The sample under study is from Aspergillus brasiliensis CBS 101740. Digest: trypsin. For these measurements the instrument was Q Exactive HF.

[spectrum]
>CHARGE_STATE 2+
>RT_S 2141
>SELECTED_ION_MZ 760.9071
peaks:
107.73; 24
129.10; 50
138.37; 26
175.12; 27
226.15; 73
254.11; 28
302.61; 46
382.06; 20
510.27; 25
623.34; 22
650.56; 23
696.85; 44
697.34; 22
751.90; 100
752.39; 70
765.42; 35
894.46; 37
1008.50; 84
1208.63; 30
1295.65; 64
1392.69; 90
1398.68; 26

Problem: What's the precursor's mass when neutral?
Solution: Subtract 1.00728 from the m/z and multiply the result by 2: 1519.800 Da.

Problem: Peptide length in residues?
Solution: It has 14 residues.

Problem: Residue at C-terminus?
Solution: R (arginine).

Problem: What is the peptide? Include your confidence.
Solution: KPSSINEAAITSFR
Confidence: 99%
Other candidates: none found

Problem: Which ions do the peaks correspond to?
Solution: parent-18(2+) 751.90, y13 1392.69, y9 1008.50, b2 226.15, parent-17(2+) 752.39, y12 1295.65, y13(2+) 696.85, y8 894.46, y7 765.42, y11 1208.63, y1 175.12, y4 510.27, y5 623.34

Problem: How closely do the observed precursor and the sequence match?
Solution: The error is +0.1 ppm relative to the theoretical m/z of 760.9070.